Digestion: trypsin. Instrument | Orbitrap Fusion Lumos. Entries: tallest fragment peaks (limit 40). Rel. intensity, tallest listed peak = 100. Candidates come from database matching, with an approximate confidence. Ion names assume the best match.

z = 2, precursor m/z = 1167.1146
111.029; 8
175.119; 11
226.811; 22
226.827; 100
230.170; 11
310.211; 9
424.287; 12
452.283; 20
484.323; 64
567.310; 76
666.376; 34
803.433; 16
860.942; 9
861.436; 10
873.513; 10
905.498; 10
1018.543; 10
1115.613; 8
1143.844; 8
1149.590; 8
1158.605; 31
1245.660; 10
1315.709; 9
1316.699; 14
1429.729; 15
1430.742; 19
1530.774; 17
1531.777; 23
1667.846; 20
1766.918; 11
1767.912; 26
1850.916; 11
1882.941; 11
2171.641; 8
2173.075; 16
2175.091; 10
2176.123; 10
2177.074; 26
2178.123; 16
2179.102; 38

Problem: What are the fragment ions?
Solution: 175.119 -> y1 | 484.323 -> y4 | 873.513 -> y7 | 1115.613 -> y9 | 1315.709 -> y11 | 1429.729 -> y12 | 1530.774 -> y13 | 1667.846 -> y14 | 1766.918 -> y15 | 452.283 -> b1 | 567.310 -> b2 | 666.376 -> b3 | 803.433 -> b4 | 1018.543 -> b6 | 860.942 -> b12^2+ | 424.287 -> a1 | 1158.605 -> precursor-NH3^2+ | 310.211 -> internal PIV | 861.436 -> b12^2+ M+1 | 1430.742 -> y12 M+1 | 1531.777 -> y13 M+1

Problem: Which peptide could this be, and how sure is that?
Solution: (tmtpro)-FDVHTNAEQNLFEPIVR (0.99)

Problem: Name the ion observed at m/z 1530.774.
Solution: m/z 1530.774 is due to y13, that is, the last 13 residues (TNAEQNLFEPIVR), charge 1+.

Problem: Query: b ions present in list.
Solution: b1, b2, b3, b4, b6 and b12.

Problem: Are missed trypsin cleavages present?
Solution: None present.

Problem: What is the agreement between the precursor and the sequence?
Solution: Computed m/z 1167.1141, giving +0.4 ppm error.